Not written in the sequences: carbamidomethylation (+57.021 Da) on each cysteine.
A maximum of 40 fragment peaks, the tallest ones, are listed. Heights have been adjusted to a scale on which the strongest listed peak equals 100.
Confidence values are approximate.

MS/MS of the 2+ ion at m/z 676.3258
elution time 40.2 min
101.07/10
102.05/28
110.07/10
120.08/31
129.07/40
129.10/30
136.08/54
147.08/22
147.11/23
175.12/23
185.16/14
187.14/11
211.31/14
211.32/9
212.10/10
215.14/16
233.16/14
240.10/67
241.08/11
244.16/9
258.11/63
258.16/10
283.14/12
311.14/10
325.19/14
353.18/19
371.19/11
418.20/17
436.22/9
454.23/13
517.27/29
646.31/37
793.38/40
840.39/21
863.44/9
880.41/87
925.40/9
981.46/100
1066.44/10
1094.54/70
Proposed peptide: EQLTSFEVNER (99%)
Formula: C57H90N16O22
Monoisotopic mass: 1350.6416 Da
Precursor error: -3.3 ppm
Matched intensity: 66%
Cleavages seen: 8 of 10
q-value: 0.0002
From protein: Titin-like isoform X3 (LOC116288075, A0A6P8HDK5)
Protein positions: 3317-3327
Observed mass: 1350.637 Da
Peak labels: y(1)+ at 175.12, y(3)+ at 418.20, y(4)+ at 517.27, y(5)+ at 646.31, y(6)+ at 793.38, y(7)+ at 880.41, y(8)+ at 981.46, y(9)+ at 1094.54, b(2)+ at 258.11, b(3)+ at 371.19, b(2)-H2O+ at 240.10, b(2)-NH3+ at 241.08, b(3)-H2O+ at 353.18, b(4)-H2O+ at 454.23, a(1)+ at 102.05, int LT-CO at 187.14, int LT at 215.14, imm(Q) at 101.07, imm(F) at 120.08

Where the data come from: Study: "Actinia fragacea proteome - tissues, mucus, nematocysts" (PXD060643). organism=Actinia fragacea. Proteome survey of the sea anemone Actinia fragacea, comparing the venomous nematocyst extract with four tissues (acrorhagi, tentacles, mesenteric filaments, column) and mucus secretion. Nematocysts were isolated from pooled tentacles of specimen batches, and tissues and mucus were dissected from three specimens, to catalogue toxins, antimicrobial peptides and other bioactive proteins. The sample: material: nematocysts; extract: SDT buffer protein extract, trypsin digest. The digesting enzyme was trypsin. The data come from Q Exactive HF.